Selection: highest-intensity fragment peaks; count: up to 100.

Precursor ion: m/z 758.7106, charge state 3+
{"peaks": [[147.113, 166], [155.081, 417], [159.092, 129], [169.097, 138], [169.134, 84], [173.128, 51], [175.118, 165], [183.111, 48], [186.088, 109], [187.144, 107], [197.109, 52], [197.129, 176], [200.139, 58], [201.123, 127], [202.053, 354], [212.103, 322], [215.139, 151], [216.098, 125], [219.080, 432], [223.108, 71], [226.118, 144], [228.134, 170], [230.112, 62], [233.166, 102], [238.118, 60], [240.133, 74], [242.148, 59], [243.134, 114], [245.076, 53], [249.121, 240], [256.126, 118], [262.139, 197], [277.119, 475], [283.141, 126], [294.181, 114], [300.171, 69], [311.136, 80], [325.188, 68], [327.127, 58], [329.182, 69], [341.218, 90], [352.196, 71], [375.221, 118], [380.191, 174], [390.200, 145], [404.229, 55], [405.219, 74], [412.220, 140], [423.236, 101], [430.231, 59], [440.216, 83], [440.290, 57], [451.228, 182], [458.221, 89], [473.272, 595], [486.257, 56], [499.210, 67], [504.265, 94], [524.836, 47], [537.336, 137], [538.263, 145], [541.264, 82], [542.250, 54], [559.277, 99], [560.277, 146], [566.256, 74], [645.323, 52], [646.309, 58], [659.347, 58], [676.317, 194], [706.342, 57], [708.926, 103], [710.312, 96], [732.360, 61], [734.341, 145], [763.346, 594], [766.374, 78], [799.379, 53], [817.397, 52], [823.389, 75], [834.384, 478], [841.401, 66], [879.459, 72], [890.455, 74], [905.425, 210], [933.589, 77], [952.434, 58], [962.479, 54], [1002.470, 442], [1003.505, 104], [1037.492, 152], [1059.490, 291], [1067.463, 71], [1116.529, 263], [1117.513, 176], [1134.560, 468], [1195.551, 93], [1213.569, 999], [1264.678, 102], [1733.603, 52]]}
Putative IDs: {"FELESGALTLPGGPAASGDELDK": "99%"}
Calculated monoisotopic mass: 2273.1063 Da | Error: +1.6 ppm | Bonds covered: 15 of 22 | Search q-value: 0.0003 | Taxon: Homo sapiens | Residues the ladder does not order: F1-E2, E4-A7, L8-L10, G18-D19
Ion assignments: 147.113 = y1, 212.103 = int. PGG, 216.098 = int. SGA, 226.118 = int. GPA, 230.112 = int. AAS, 240.133 = int. PAA, 242.148 = int. GAL, 249.121 = a2, 262.139 = y2, 277.119 = b2, 283.141 = int. GGPA, 325.188 = int. LPGG, 329.182 = int. SGAL, 375.221 = y3, 380.191 = int. PGGPA, 390.200 = b3, 451.228 = int. PGGPAA, 486.257 = y4-H2O, 504.265 = y4, 676.317 = y6, 706.342 = a7, 734.341 = b7, 763.346 = y7, 834.384 = y8, 905.425 = y9, 1002.470 = y10, 1059.490 = y11, 1116.529 = y12, 1195.551 = y13-H2O, 1213.569 = y13

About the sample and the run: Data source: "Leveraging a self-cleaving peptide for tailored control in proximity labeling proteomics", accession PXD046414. Species of origin: Homo sapiens. Recorded for this sample: material: cells; extract: streptavidin pull-down of biotinylated proteins. The proteins had been digested by trypsin. Note that the instrument was Q Exactive HF. Charge deconvolution was applied to those fragments whose charge was readable.